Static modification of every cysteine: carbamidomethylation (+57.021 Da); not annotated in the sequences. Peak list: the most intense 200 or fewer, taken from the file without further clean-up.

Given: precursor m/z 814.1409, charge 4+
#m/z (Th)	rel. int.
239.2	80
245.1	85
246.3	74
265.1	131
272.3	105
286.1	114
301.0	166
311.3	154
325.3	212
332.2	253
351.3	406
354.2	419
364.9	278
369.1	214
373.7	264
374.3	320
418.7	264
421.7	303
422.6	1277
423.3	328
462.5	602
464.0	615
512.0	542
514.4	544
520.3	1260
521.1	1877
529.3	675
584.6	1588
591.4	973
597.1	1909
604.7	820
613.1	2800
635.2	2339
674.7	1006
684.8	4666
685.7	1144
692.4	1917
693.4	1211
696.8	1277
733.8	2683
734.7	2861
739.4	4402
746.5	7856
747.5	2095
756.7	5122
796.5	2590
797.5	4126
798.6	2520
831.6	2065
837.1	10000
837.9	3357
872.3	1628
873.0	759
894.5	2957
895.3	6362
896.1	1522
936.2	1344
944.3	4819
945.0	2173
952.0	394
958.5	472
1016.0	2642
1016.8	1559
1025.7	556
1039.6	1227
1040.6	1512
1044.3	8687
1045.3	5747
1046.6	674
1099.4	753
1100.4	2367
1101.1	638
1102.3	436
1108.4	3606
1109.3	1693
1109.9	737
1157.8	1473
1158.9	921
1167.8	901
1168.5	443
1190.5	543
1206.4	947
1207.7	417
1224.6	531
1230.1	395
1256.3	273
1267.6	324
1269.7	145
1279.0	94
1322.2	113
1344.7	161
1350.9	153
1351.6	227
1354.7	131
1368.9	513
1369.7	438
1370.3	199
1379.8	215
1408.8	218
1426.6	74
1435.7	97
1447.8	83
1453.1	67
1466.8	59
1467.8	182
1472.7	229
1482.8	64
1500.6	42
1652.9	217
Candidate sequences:
1. RPQYSNPPVQGE(+14.02)VM(+15.99)EGADNQGAGEQGRPVR	probable
PTMs: methylation on E12 and oxidation on M14
Elemental formula: C134H213N45O48S
Calculated monoisotopic mass: 3252.5330 Da
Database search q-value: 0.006
Protein: Y-box-binding protein 1 (YBX1, P67809)
Organism: Homo sapiens
Measured neutral mass: 3252.534 Da
What each peak is:
y12++	635.2
y13++	692.4
y15++	756.7
y17++	894.5
y18++	944.3
y19++	1016.0
y20++	1044.3
y21++	1108.4
y21+++	739.4
y22++	1157.8
y24+++	837.1
b6+	746.5
b6++	373.7
b7++	422.6
b9+	1039.6
b9++	520.3
b10+	1167.8
b11+	1224.6
b11++	613.1
b12++	684.8
b15++	872.3
b17++	936.2
b10++ or y5+	584.6
b6+ isotope	747.5

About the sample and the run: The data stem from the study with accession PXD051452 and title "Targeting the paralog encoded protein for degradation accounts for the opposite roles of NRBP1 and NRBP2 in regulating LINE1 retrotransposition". The sample derives from Homo sapiens. The sample: strain: MCF-7; material: cells; extract: immunoprecipitate, in-gel trypsin digest. For digestion, trypsin was used. Fragment masses are of low resolution, good to about 0.5 m/z.